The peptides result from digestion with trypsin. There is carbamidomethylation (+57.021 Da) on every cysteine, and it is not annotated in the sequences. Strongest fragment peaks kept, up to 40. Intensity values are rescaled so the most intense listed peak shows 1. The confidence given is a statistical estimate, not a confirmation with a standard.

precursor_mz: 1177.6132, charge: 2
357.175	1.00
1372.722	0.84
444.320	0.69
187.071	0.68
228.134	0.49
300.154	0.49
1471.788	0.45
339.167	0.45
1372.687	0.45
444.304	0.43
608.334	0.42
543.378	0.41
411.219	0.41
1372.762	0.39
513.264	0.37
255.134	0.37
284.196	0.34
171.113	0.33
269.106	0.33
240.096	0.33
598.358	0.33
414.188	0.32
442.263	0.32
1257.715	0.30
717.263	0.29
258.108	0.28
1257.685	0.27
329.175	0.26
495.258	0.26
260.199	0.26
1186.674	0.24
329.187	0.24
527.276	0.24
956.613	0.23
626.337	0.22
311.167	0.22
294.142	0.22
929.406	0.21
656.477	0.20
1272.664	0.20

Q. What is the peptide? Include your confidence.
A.
1. GLGEIGVEQVDADDTQALVALIK (confident, 99%)

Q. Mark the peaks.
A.
* 357.175 = b4+
* 1372.722 = y13+
* 444.320 = y4+
* 187.071 = internal-GE
* 228.134 = b3+
* 300.154 = internal-LGE
* 1471.788 = y14+
* 339.167 = b4-H2O+
* 608.334 = b7-H2O+
* 543.378 = y5+
* 284.196 = internal-ALV
* 171.113 = b2+
* 240.096 = internal-EQ-H2O
* 1257.715 = y12+
* 258.108 = internal-EQ
* 260.199 = y2+
* 1186.674 = y11+
* 527.276 = b6+
* 956.613 = y9+
* 656.477 = y6+

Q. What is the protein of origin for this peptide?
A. Saccharopine dehydrogenase family protein (F7218_02925, A0A0M0MVJ3, Helicobacter pylori), residues 51 to 73; the same sequence is also encoded elsewhere (other genes: 1).

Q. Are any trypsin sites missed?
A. Zero missed sites.